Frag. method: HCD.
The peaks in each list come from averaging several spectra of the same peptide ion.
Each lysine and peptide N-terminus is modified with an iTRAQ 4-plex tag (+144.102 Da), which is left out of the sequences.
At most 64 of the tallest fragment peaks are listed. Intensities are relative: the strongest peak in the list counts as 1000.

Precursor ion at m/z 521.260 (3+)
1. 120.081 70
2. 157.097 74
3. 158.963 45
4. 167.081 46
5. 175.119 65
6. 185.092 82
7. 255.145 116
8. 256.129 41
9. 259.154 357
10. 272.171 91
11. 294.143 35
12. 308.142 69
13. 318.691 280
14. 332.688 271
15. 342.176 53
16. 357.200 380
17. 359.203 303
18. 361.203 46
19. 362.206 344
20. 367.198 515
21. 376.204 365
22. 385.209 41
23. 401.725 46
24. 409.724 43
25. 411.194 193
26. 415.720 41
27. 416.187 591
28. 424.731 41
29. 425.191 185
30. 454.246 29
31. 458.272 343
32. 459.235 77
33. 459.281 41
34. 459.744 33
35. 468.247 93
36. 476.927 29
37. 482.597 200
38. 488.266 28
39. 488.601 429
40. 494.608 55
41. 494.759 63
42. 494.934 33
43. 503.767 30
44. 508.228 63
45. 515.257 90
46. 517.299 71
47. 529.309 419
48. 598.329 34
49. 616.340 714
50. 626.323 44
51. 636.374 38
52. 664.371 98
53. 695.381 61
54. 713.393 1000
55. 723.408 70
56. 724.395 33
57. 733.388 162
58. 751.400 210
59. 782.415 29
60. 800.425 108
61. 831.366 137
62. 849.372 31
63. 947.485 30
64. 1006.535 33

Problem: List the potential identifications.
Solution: RFS(+79.97)FSPSAVSPR (almost certain)

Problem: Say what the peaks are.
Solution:
- 120.081: imm(F)
- 157.097: int SP-CO
- 167.081: int SP-H2O
- 175.119: y1
- 185.092: int SP
- 255.145: y2-NH3
- 256.129: int PSA
- 259.154: b3-H3PO4++
- 272.171: y2
- 308.142: b3++
- 332.688: b4-H3PO4++
- 342.176: y3-NH3
- 357.200: y7++
- 359.203: y3
- 376.204: b5-H3PO4++
- 416.187: b5-H2O++
- 424.731: b6-H3PO4++
- 425.191: b5++
- 458.272: y4
- 459.281: y4 isotope
- 468.247: b7-H3PO4++
- 488.601: prec-H3PO4+++
- 503.767: b8-H3PO4++
- 508.228: b7-H2O++
- 515.257: prec-H2O+++
- 517.299: b3-H3PO4
- 529.309: y5
- 598.329: y6-H2O
- 616.340: y6
- 664.371: b4-H3PO4
- 695.381: y7-H2O
- 713.393: y7
- 751.400: b5-H3PO4
- 782.415: y8-H2O
- 800.425: y8
- 831.366: b5-H2O
- 849.372: b5
- 947.485: y9

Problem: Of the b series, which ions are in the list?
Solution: b3 and b5.